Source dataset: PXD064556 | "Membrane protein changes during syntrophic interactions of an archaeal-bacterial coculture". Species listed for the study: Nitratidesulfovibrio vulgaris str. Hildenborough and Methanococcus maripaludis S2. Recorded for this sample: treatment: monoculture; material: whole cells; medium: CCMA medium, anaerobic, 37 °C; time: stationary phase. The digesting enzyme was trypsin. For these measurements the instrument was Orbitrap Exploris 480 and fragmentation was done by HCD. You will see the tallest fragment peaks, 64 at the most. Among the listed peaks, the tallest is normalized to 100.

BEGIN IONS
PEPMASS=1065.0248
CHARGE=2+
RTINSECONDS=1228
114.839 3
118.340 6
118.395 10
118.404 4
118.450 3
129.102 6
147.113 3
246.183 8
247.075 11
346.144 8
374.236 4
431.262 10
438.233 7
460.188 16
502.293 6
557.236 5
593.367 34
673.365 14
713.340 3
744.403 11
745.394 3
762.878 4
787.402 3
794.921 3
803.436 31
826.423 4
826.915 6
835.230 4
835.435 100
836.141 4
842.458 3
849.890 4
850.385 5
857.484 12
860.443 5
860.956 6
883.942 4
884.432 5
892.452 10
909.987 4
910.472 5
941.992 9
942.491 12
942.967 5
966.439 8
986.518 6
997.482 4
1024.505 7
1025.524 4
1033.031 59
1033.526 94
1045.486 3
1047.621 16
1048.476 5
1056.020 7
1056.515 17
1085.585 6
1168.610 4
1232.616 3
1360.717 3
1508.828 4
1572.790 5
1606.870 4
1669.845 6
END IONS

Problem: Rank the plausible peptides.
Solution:
1) MDVNPPDKM(+15.99)VELAGNAGQVK	0.99

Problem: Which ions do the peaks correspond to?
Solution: y1-H2O (129.10), y1 (147.11), y2 (246.18), b2 (247.08), b3 (346.14), y3 (374.24), y4 (431.26), int(PPDK) (438.23), b4 (460.19), y5 (502.29), b5 (557.24), y7 (673.37), y8 (744.40), y16-CH4SO²⁺ (803.44), y16-H2O²⁺ (826.42), y16-NH3²⁺ (826.92), y16²⁺ (835.44), b16²⁺ (849.89), b16²⁺+i (850.39), y9 (857.48), y17-NH3²⁺ (883.94), y17²⁺ (892.45), y18-CH4SO²⁺ (909.99), y18²⁺ (941.99), y18²⁺+i (942.49), y10 (986.52), prec-H2O²⁺ (1056.02), prec-NH3²⁺ (1056.52), y11 (1085.59), y12 (1232.62), y13 (1360.72), y15 (1572.79), y16 (1669.85)

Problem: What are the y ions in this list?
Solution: y1, y2, y3, y4, y5, y7, y8, y9, y10, y11, y12, y13, y15, y16, y17 and y18.

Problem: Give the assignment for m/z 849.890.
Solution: The ion b16²⁺ accounts for m/z 849.890: the first 16 residues (MDVNPPDKMVELAGNA), charge 2+.

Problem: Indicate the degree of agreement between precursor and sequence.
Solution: Calc. m/z 1065.0219, error +2.7 ppm.